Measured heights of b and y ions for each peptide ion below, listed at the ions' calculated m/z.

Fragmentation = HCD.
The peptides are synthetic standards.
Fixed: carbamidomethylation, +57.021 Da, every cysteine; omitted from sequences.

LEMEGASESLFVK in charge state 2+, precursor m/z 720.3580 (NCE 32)
147.113: 102 [y1]
243.134: 999 [b2]
246.181: 97 [y2]
374.174: 98 [b3]
393.250: 181 [y3]
405.224: 3 [y7 2+]
503.217: 30 [b4]
506.334: 72 [y4]
533.774: 4 [y10 2+]
560.238: 3 [b5]
593.366: 179 [y5]
599.295: 27 [y11 2+]
631.276: 12 [b6]
663.816: 10 [y12 2+]
718.308: 4 [b7]
722.408: 92 [y6]
809.440: 329 [y7]
880.477: 147 [y8]
934.382: 22 [b9]
937.499: 797 [y9]
1066.542: 379 [y10]
1197.582: 396 [y11]
1326.625: 44 [y12]

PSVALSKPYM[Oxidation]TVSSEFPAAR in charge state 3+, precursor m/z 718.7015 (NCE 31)
175.119: 133 [y1]
185.092: 601 [b2]
207.627: 23 [y4 2+]
246.156: 31 [y2]
284.160: 322 [b3]
317.193: 29 [y3]
355.198: 395 [b4]
414.246: 333 [y4]
468.282: 119 [b5]
555.314: 80 [b6]
561.314: 309 [y5]
596.308: 26 [b11 2+]
606.290: 30 [y11 2+]
683.409: 37 [b7]
689.358: 32 [b13 2+]
690.357: 150 [y6]
736.348: 149 [y13 2+]
777.389: 258 [y7]
800.395: 100 [y14 2+]
843.911: 103 [y15 2+]
864.421: 999 [y8]
900.453: 106 [y16 2+]
935.972: 134 [y17 2+]
963.489: 153 [y9]
985.506: 77 [y18 2+]
1029.022: 83 [y19 2+]
1064.537: 153 [y10]
1211.573: 37 [y11]
1471.689: 179 [y13]

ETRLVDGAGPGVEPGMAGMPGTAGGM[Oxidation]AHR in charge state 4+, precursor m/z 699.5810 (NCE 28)
231.098: 45 [b2]
312.178: 39 [y2]
322.650: 49 [y6 2+]
358.169: 77 [y7 2+]
387.199: 20 [b3]
408.693: 26 [y8 2+]
450.233: 27 [b9 2+]
485.730: 522 [y10 2+]
498.759: 41 [b10 2+]
505.560: 188 [y16 3+]
527.270: 164 [b11 2+]
551.250: 77 [y11 2+]
576.804: 53 [b12 2+]
579.761: 72 [y12 2+]
587.272: 57 [y5]
599.351: 62 [b5]
615.279: 92 [y13 2+]
632.955: 62 [y20 3+]
641.325: 32 [b13 2+]
644.293: 224 [y6]
680.800: 43 [y14 2+]
709.310: 76 [y15 2+]
714.378: 238 [b6]
715.330: 151 [y7]
757.837: 999 [y16 2+]
771.400: 95 [b7]
816.378: 56 [y8]
822.358: 87 [y17 2+]
842.437: 345 [b8]
873.400: 91 [y9]
874.402: 56 [b28 3+]
889.425: 19 [y28 3+]
899.458: 599 [b9]
948.929: 27 [y20 2+]
970.452: 700 [y10]
977.440: 27 [y21 2+]
1053.532: 327 [b11]
1101.493: 40 [y11]
1152.601: 101 [b12]
1158.514: 83 [y12]
1229.551: 46 [y13]
1281.643: 236 [b13]
1514.666: 27 [y16]

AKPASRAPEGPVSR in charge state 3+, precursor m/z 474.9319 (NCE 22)
175.119: 1 [y1]
200.139: 175 [b2]
229.640: 1 [y4 2+]
258.150: 1 [y5 2+]
297.192: 1 [b3]
306.185: 1 [b6 2+]
341.703: 1 [b7 2+]
368.229: 1 [b4]
371.198: 1 [y7 2+]
390.230: 1 [b8 2+]
406.717: 1 [y8 2+]
454.751: 1 [b9 2+]
455.261: 1 [b5]
458.272: 1 [y4]
483.262: 1 [b10 2+]
484.767: 1 [y9 2+]
515.294: 6 [y5]
528.283: 7 [y10 2+]
563.802: 14 [y11 2+]
612.328: 999 [y12 2+]
624.838: 1 [b13 2+]
644.336: 1 [y6]
676.376: 1 [y13 2+]
682.399: 1 [b7]
741.389: 1 [y7]
812.426: 1 [y8]

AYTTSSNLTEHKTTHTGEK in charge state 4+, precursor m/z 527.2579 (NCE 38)
147.113: 372 [y1]
235.108: 525 [b2]
276.155: 123 [y2]
333.177: 486 [y3]
336.155: 130 [b3]
434.225: 570 [y4]
451.241: 72 [y8 2+]
519.770: 396 [y9 2+]
571.283: 288 [y5]
584.291: 94 [y10 2+]
634.815: 556 [y11 2+]
672.331: 285 [y6]
691.357: 247 [y12 2+]
748.379: 238 [y13 2+]
773.379: 764 [y7]
791.895: 474 [y14 2+]
835.411: 999 [y15 2+]
885.935: 191 [y16 2+]
901.474: 447 [y8]
1038.533: 331 [y9]
1167.575: 202 [y10]
1268.623: 184 [y11]

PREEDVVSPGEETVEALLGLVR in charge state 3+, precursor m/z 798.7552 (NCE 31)
175.119: 144 [y1]
254.161: 20 [b2]
274.187: 88 [y2]
314.140: 22 [b5 2+]
363.674: 27 [b6 2+]
387.271: 85 [y3]
444.293: 731 [y4]
456.725: 51 [b8 2+]
505.251: 37 [b9 2+]
512.246: 42 [b4]
533.762: 35 [b10 2+]
557.377: 462 [y5]
598.283: 110 [b11 2+]
627.273: 148 [b5]
662.804: 132 [b12 2+]
670.461: 322 [y6]
713.328: 202 [b13 2+]
726.342: 261 [b6]
741.498: 536 [y7]
741.912: 440 [y14 2+]
762.862: 81 [b14 2+]
785.428: 129 [y15 2+]
825.410: 576 [b7]
827.384: 240 [b15 2+]
862.902: 217 [b16 2+]
870.541: 999 [y8]
912.442: 739 [b8]
919.444: 62 [b17 2+]
969.609: 309 [y9]
1066.516: 56 [b10]
1070.657: 270 [y10]
1195.559: 116 [b11]
1199.699: 97 [y11]
1324.602: 80 [b12]
1328.742: 22 [y12]
1385.763: 51 [y13]
1425.649: 43 [b13]
1482.816: 78 [y14]
1569.848: 27 [y15]